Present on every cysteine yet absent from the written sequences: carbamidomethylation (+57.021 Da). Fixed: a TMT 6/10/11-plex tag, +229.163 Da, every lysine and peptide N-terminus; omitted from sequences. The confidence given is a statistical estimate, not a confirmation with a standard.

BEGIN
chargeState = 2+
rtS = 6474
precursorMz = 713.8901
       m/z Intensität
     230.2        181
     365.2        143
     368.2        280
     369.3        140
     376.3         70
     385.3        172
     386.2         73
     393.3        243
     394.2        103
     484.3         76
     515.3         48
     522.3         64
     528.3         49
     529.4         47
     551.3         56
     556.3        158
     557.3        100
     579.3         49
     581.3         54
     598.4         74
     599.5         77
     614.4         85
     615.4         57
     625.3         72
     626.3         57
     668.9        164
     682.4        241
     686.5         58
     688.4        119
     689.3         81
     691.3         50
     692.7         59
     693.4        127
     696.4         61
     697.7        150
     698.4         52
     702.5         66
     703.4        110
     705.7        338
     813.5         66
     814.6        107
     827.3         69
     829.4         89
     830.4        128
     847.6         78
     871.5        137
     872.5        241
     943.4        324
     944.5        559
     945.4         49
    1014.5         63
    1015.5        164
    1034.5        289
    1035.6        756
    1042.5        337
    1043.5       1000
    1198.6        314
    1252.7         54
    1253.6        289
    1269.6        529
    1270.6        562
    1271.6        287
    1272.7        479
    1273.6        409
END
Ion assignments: 365.2 [a1], 368.2 [y3-17], 385.3 [y3], 393.3 [b1], 484.3 [y4], 528.3 [a2], 556.3 [b2], 581.3 [y5-17], 598.4 [y5], 688.4 [a3], 693.4 [y6-18], 829.4 [b4], 871.5 [y7], 943.4 [b5], 1014.5 [a6], 1034.5 [y8], 1042.5 [b6], 1252.7 [b8]
Interpretation: YYCLNVPLR
ID confidence: almost certain
Lower-ranked matches: none in contention
Formula: C63[13C]4H104N15[15N]O16S; Calculated monoisotopic mass: 1425.7641 Da; Error: +1.1 ppm; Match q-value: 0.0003; Protein match: Histone deacetylase 3 (HDAC3, O15379); Position in protein: 216-224; Protein's organism: Homo sapiens; Neutral mass: 1425.766 Da

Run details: Species: Homo sapiens. Conditions of this sample: run type: fraction series; strain: Jurkat; material: cells; health: T-cell acute lymphoblastic leukemia cell line; time: 4 hours; tmt channels: vehicle (DMSO) x3, ALV1 1 µM, ALV2 1 µM; fraction: 3. Protein digestion was performed with trypsin. Instrument: Orbitrap Fusion Lumos (fragmentation by CID). Low-resolution MS/MS; allow 0.5 m/z on fragment masses.